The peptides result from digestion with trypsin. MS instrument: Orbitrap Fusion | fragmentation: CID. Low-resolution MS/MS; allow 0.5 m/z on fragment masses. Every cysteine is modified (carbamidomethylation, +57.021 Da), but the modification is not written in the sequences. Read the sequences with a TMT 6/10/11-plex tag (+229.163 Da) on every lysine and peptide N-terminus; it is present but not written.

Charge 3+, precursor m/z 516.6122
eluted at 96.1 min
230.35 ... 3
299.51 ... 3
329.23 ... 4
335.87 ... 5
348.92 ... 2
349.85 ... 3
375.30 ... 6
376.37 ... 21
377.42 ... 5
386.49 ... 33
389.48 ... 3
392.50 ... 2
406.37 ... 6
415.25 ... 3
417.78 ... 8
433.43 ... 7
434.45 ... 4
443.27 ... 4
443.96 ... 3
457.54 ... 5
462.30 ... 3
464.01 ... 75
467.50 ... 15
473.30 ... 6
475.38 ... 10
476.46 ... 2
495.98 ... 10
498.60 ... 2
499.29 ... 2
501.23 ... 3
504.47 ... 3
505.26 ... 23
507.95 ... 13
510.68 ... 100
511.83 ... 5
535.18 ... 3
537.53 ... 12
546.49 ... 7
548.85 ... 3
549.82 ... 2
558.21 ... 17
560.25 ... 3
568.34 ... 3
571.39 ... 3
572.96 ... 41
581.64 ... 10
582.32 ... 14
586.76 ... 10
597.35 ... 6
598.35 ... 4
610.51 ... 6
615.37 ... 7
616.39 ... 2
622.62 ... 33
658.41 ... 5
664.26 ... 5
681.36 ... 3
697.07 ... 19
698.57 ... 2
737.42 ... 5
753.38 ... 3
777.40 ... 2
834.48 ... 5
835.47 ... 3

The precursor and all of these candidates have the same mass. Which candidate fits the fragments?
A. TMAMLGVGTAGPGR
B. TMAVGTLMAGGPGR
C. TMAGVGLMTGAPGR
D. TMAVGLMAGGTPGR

A (TMAMLGVGTAGPGR).

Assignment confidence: very strong, 99%
Marked peaks: 329.23 = y3; 386.49 = y9(2+) or y4; 417.78 = b6(2+); 462.30 = b2; 467.50 = b7(2+); 495.98 = b8(2+); 505.26 = a3; 510.68 = parent-H2O(3+); 537.53 = b9-H2O(2+); 558.21 = y6; 572.96 = b10-H2O(2+); 581.64 = b10(2+); 615.37 = y7; 616.39 = y7 13C; 664.26 = b4; 777.40 = b5; 834.48 = b6; 835.47 = b6 13C